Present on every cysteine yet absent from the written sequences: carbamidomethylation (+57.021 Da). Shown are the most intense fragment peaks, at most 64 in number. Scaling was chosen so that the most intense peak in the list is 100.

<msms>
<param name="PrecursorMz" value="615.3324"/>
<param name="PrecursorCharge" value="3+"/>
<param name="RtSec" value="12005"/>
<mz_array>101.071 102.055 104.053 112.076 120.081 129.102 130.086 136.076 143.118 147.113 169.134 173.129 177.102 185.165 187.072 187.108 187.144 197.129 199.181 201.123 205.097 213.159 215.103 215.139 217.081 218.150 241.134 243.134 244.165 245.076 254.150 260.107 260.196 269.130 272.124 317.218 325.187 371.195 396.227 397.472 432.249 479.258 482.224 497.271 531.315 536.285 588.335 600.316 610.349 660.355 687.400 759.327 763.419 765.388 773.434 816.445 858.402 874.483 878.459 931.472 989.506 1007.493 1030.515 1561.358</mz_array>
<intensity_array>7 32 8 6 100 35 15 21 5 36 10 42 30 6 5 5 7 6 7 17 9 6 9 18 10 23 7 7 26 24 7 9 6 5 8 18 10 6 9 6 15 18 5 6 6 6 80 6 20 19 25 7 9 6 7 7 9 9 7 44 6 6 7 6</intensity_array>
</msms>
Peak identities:
m/z 147.113: y1
m/z 218.150: y2
m/z 317.218: y3
m/z 432.249: y4
m/z 531.315: y5
m/z 588.335: y6
m/z 687.400: y7
m/z 816.445: y8
m/z 931.472: y9
m/z 205.097: b2
m/z 600.316: b7
m/z 129.102: y1-H2O
m/z 130.086: y1-NH3
m/z 201.123: y2-NH3
m/z 763.419: y16-NH3++
m/z 177.102: a2
m/z 169.134: internal-PV-CO
m/z 185.165: internal-LV-CO
m/z 187.108: internal-VD-CO
m/z 187.144: internal-TL-CO
m/z 197.129: internal-PV
m/z 213.159: internal-LV
m/z 215.103: internal-VD
m/z 215.139: internal-TL
m/z 217.081: internal-DE-CO
m/z 245.076: internal-DE
m/z 254.150: internal-PVG
m/z 272.124: internal-GVD
m/z 325.187: internal-PVGA
m/z 371.195: internal-VGVD
m/z 396.227: internal-PVGAA
m/z 497.271: internal-PVGAAT
m/z 102.055: imm(E)
m/z 120.081: imm(F)
Possible identities:
* GFPVGAATLVDEVGVDVAK, 99%
Modifications: none | Elemental formula: C83H134N20O27 | Theoretical neutral mass: 1842.9727 Da | Matched intensity: 68% | Bonds covered: 11 of 18 | From protein: Trifunctional enzyme subunit alpha, mitochondrial (HADHA, P40939) | Observed mass: 1842.975 Da | Residues the ladder does not order: G1-F2, P3-A7, T8-V10

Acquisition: The biological material was derived from Homo sapiens. Sample details: material: colorectal tissue, microdissected cells (FFPE); clinical group: cancer. The fragments were produced by HCD.